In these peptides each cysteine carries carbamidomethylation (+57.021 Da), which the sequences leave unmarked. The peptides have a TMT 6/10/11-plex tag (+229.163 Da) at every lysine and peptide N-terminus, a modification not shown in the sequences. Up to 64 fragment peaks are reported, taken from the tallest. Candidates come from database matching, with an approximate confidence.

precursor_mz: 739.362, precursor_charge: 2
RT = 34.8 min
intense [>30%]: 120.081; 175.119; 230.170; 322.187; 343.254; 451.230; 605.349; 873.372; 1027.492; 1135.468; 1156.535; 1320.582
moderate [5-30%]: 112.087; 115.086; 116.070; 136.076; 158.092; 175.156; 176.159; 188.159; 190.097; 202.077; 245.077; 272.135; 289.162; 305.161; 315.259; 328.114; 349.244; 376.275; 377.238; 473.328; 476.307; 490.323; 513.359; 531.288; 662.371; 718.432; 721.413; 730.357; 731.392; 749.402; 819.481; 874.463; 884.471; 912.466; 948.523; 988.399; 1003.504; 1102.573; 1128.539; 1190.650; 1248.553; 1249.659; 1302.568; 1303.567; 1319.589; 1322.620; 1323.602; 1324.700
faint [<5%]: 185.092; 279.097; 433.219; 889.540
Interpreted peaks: y1 = 175.119; y2 = 322.187; y3 = 451.230; y7 = 873.372; y8 = 988.399; y9 = 1135.468; b1 = 343.254; b2 = 490.323; b3 = 605.349; b4 = 662.371; b5 = 749.402; b6 = 912.466; b7 = 1027.492; b8 = 1156.535; y1-NH3 = 158.092; y2-NH3 = 305.161; y3-H2O = 433.219; b5-H2O = 731.392; a1 = 315.259; a6 = 884.471; a8 = 1128.539; p-H2O^2+ = 730.357; internal DE = 245.077; internal YD = 279.097; R-NH3 immonium = 112.087; F immonium = 120.081; Y immonium = 136.076; cleaved tag = 230.170
Call: LFDGSYDEFR [confident]
Modifications: only the fixed ones; Elemental formula: C65[13C]4H97N14[15N]O21; Calculated mass: 1476.7088 Da; Backbone bonds with an ion: 9 of 9; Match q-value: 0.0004; Observed mass: 1476.709 Da; Termini: one end was not made by the enzyme; Stretches of unproven order: none

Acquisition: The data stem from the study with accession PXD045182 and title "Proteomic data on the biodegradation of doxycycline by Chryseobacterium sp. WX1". The material is from Chryseobacterium sp. P567. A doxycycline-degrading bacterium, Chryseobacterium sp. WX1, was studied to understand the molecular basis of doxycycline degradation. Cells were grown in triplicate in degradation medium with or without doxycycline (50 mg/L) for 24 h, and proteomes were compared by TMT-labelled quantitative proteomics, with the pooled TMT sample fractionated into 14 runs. Sample conditions: strain: WX1; material: cells; time: 24 h; medium: doxycycline degradation medium. The digestion used trypsin. The instrument was Orbitrap Exploris 480, and the fragmentation method was HCD.